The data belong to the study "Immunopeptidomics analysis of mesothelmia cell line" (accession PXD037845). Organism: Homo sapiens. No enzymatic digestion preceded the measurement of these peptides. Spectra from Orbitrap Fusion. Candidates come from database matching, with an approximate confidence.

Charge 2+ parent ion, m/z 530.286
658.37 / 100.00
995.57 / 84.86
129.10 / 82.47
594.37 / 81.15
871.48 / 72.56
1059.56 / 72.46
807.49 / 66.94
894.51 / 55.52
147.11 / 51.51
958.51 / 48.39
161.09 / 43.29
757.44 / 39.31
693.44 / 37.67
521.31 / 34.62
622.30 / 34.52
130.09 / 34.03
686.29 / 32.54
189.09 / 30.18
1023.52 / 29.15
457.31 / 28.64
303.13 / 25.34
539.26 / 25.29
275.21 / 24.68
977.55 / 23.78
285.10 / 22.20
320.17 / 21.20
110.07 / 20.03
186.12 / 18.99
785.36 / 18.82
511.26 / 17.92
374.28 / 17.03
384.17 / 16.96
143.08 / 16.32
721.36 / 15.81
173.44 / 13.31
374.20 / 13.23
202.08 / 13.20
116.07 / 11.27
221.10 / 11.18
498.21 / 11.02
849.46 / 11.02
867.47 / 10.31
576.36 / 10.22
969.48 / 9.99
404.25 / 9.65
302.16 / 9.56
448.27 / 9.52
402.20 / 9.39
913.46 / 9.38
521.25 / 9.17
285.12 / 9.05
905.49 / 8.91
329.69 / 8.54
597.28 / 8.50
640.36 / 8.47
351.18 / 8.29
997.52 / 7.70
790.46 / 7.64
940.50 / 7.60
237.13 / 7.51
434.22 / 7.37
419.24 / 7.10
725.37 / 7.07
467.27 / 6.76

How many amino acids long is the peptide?
Its length is 9 residues.

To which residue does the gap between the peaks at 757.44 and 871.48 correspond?
Delta = 114.04; match: asparagine (N) (residue mass 114.04).

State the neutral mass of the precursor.
It is 1058.557 Da, since (m/z − 1.00728) × 2 gives that value.

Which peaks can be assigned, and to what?
immonium H = 110.07 | y(1)-H2O = 129.10 | y(1)-NH3 = 130.09 | y(1) = 147.11 | a(2) = 161.09 | b(2) = 189.09 | int SN = 202.08 | int VH = 237.13 | y(2) = 275.21 | int HM(ox) = 285.10 | b(3)-H2O = 285.12 | b(3) = 303.13 | y(5) 2+ = 329.69 | int NVH = 351.18 | a(4) = 374.20 | y(3) = 374.28 | int VHM(ox) = 384.17 | b(4) = 402.20 | y(4)-CH4SO = 457.31 | int NVHM(ox) = 498.21 | a(5) = 511.26 | b(5)-H2O = 521.25 | y(4) = 521.31 | b(5) = 539.26 | y(5)-CH4SO = 594.37 | b(6)-CH4SO = 622.30 | y(5) = 658.37 | b(6) = 686.29 | y(6)-CH4SO = 693.44 | b(7)-CH4SO = 721.36 | y(6) = 757.44 | b(7) = 785.36 | y(7)-CH4SO = 807.49 | b(8)-CH4SO = 849.46 | y(7) = 871.48 | y(8)-CH4SO = 894.51 | b(8) = 913.46 | y(8)-H2O = 940.50 | y(8) = 958.51 | p = 1059.56

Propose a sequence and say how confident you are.
  TSNVHM(ox)VKK [99%]

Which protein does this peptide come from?
KN motif and ankyrin repeat domain-containing protein 2 (KANK2, Q63ZY3), residues 396 to 404.

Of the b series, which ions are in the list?
b2, b3, b4, b5, b6, b7 and b8.

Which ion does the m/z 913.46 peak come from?
m/z 913.46 represents b(8), namely the first 8 residues (TSNVHMVK), charge 1+.

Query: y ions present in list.
y1, y2, y3, y4, y5, y6, y7 and y8.